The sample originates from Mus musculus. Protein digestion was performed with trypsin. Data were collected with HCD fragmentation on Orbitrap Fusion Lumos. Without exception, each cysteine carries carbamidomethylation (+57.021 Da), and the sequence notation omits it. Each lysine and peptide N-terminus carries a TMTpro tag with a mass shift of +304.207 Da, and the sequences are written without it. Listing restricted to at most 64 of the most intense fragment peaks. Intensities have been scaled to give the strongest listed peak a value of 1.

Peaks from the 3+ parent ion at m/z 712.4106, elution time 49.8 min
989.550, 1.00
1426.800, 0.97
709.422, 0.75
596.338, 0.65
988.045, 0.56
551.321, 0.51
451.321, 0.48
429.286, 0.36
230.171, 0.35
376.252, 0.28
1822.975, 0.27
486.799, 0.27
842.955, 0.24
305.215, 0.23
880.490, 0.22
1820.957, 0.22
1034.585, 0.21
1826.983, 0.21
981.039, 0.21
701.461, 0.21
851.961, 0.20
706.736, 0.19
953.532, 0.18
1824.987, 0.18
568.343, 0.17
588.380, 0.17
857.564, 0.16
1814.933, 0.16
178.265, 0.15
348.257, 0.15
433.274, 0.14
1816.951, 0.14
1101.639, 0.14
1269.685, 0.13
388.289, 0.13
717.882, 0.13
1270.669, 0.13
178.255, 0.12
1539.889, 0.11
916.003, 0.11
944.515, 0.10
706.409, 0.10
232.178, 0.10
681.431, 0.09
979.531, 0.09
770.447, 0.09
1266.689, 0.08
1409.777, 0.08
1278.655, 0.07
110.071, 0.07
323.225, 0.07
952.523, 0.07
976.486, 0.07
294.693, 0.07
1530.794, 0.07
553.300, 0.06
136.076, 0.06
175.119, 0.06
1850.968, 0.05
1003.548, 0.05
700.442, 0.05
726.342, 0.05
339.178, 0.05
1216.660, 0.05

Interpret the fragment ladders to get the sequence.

Precursor at m/z 712.4106 and 3+, hence neutral mass 2134.210 Da.

y series (read from the C-terminus; start 19.018, water plus a proton):
y1 451.321: +432.303 = K(+304.21)
y2 588.380: +137.059 = H
y3 701.461: +113.081 = L/I
y4 857.564: +156.103 = R
y6 1101.639: +244.075 = a gap (could be D + E, or M(+15.99) + P, in either order)
y7 1216.660: +115.021 = D
y9 1426.800: +210.140 = a gap (could be L/I + P, in either order)
y10 1539.889: +113.089 = L/I
Gap from the last y ion to MH+: 595.33 = a gap (could be Q + Y, after taking off the terminal +304.21, in either order)

b series, reading in from the N-terminus, initial value a proton (1.007):
b1 376.252: +375.245 = A with the terminal +304.21
b2 433.274: +57.022 = G
b3 596.338: +163.064 = Y
b4 709.422: +113.084 = L/I
b 1034.585: +325.163 = a stretch that the mass alone does not identify
b 1278.655: +244.070 = a gap (could be D + E, or M(+15.99) + P, in either order)

The steps fix AGYL{210.140}D{244.070}RLHK, where a mass stands for residues that they leave open. L stands for leucine or isoleucine, which have the same mass.

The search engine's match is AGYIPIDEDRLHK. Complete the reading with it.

PI accounts for the 210.140 gap (calc. 210.137).
ED accounts for the 244.070 gap (calc. 244.070).
The peptide's calculated mass is 2134.203 Da.

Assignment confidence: 99%
Fragment annotation: 1426.800 (y9) | 709.422 (b4) | 596.338 (b3) | 551.321 (y6²⁺) | 451.321 (y1) | 429.286 (y4²⁺) | 376.252 (b1) | 486.799 (y5²⁺) | 842.955 (b12²⁺) | 305.215 (tag ion) | 880.490 (y12²⁺) | 1034.585 (b7) | 701.461 (y3) | 706.736 (parent-NH3³⁺) | 568.343 (a3) | 588.380 (y2) | 857.564 (y4) | 348.257 (a1) | 433.274 (b2) | 1101.639 (y6) | 717.882 (b10²⁺) | 1539.889 (y10) | 706.409 (parent-H2O³⁺) | 681.431 (a4) | 770.447 (y10²⁺) | 1409.777 (y9-NH3) | 1278.655 (b9) | 110.071 (imm(H)) | 294.693 (y2²⁺) | 136.076 (imm(Y)) | 726.342 (internal-PIDEDR) | 1216.660 (y7)